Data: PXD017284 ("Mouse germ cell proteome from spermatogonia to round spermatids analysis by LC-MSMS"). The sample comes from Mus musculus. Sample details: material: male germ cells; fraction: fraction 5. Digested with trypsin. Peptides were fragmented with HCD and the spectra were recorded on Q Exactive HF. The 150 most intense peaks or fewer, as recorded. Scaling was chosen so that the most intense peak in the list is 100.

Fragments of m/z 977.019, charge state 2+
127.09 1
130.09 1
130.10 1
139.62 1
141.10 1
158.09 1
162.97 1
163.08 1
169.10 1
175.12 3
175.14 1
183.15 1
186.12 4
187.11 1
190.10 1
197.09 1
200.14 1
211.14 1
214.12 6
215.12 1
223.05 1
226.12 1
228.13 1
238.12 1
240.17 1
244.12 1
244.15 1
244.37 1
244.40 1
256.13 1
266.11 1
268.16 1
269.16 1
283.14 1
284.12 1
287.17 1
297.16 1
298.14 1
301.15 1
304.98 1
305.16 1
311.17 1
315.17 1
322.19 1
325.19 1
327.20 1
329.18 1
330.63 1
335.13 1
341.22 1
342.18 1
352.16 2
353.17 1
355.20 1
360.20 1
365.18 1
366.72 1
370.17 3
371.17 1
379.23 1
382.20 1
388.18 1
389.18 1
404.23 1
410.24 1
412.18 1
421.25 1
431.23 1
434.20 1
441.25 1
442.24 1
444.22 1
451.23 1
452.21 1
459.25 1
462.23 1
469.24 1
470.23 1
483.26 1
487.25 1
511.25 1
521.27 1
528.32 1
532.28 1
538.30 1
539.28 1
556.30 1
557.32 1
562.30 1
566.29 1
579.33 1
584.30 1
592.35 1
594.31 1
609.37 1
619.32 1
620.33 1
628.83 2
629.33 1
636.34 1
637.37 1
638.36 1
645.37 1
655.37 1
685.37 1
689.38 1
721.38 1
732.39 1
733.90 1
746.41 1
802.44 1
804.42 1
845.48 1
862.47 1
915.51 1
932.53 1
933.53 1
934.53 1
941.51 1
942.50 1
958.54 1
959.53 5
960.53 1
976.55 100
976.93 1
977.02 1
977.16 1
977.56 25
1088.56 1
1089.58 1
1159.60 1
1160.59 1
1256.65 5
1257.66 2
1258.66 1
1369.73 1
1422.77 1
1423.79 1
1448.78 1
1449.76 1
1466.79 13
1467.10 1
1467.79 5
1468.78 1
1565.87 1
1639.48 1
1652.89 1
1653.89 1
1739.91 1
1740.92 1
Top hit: NVSSVPLPAENVTITAGQR
Estimated probability: 99%
Chemical formula: C83H141N25O29
Calculated mass: 1952.0327 Da
Cleavages seen: 16 of 18
Measured neutral mass: 1952.023 Da
Assigned peaks: internal PA-CO at 141.10 | y1-NH3 at 158.09 | internal PA at 169.10 | y1 at 175.12 | internal PL-CO at 183.15 | a2 at 186.12 | internal VS at 187.11 | b2-NH3 at 197.09 | internal PL at 211.14 | b2 at 214.12 | b2 isotope at 215.12 | b3-H2O at 283.14 | b3-NH3 at 284.12 | internal NVT-H2O at 297.16 | internal PAE at 298.14 | b3 at 301.15 | internal NVT at 315.17 | y3 at 360.20 | b4-H2O at 370.17 | b4-H2O isotope at 371.17 | internal PLPA at 379.23 | b4 at 388.18 | internal PAEN at 412.18 | y4 at 431.23 | a5 at 459.25 | b5-H2O at 469.24 | b5 at 487.25 | internal PAENV at 511.25 | y5 at 532.28 | a6 at 556.30 | b6-H2O at 566.29 | b6 at 584.30 | y12++ at 628.83 | y12++ isotope at 629.33 | y6 at 645.37 | y13++ at 685.37 | y14++ at 733.90 | y7 at 746.41 | y8 at 845.48 | y9-H2O at 941.51 | y9-NH3 at 942.50 | y9 at 959.53 | y9 isotope at 960.53 | p++ at 977.02 | y10 at 1088.56 | y11 at 1159.60 | y12 at 1256.65 | y12 isotope at 1257.66 | y12 2nd isotope at 1258.66 | y13 at 1369.73 | y14-H2O at 1448.78 | y14-NH3 at 1449.76 | y14 at 1466.79 | y14 isotope at 1467.79 | y15 at 1565.87 | y16 at 1652.89 | y16 isotope at 1653.89 | y17 at 1739.91 | y17 isotope at 1740.92